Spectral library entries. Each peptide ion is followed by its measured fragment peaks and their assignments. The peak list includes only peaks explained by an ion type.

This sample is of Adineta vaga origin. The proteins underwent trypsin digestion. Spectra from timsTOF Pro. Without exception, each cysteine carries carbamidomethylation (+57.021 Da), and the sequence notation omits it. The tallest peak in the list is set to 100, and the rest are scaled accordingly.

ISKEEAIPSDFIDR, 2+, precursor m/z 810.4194
425.209=1% <y7^2>; 440.252=3% <b4-18>; 458.225=1% <int KEEA>; 458.260=5% <b4>; 550.301=5% <y4>; 587.303=7% <b5>;
630.348=2% <a6>; 640.334=3% <b6-18>; 658.340=18% <b6>; 743.429=5% <a7>; 744.871=2% <y13-18^2>; 752.356=2% <y6>;
753.411=4% <b7-18>; 771.421=33% <b7>; 831.402=2% <y7-18>; 849.410=75% <y7>; 962.491=11% <y8>; 1033.532=9% <y9>;
1162.573=7% <y10>; 1291.610=3% <y11>; 1292.622=4% <y11 iso1>; 1419.713=17% <y12>; 1506.742=12% <y13>; 1619.828=100% <prec>
Assignment confidence: 99%

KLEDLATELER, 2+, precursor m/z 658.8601
358.161=1% <int LED>; 371.230=4% <b3>; 417.247=2% <y3>; 486.256=4% <b4>; 546.291=2% <y4>; 571.349=2% <a5>;
599.341=3% <b5>; 642.379=1% <a6>; 647.336=7% <y5>; 649.847=5% <prec-18^2>; 670.379=2% <b6>; 718.373=14% <y6>;
831.457=12% <y7>; 900.470=1% <b8>; 946.484=11% <y8>; 1057.514=2% <y9-18>; 1075.526=22% <y9>; 1188.611=12% <y10>;
1316.707=100% <prec>
Assignment confidence: 99%

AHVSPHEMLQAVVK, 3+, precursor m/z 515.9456
308.173=8% <b3>; 345.252=9% <y3>; 379.685=32% <b7^2>; 395.204=33% <b4>; 421.220=9% <int HVSP>; 492.265=44% <b5>;
501.747=34% <b9^2>; 527.319=13% <y5-17>; 544.350=11% <y5>; 629.313=18% <b6>; 669.366=27% <y12^2>; 758.359=21% <b7>;
788.472=38% <y7>; 889.408=49% <b8>; 917.511=18% <y8>; 1054.579=57% <y9>; 1130.547=100% <b10>; 1151.629=57% <y10>;
1173.587=15% <a11>; 1201.575=51% <b11>
Assignment confidence: 99%

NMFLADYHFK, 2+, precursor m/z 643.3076
218.098=6% <a2>; 246.090=3% <b2>; 285.134=6% <int HF>; 301.131=8% <int YH>; 376.132=4% <b3-17>; 393.160=28% <b3>;
413.229=3% <y3-18>; 416.158=3% <int DYH>; 431.241=19% <y3>; 448.197=2% <int YHF>; 487.196=8% <int ADYH>; 594.303=44% <y4>;
674.299=3% <b6-18>; 709.332=25% <y5>; 762.362=3% <y6-18>; 780.368=100% <y6>; 875.441=4% <y7-18>; 893.451=90% <y7>;
1023.496=3% <y8-17>; 1040.520=72% <y8>; 1171.560=7% <y9>
Assignment confidence: 99%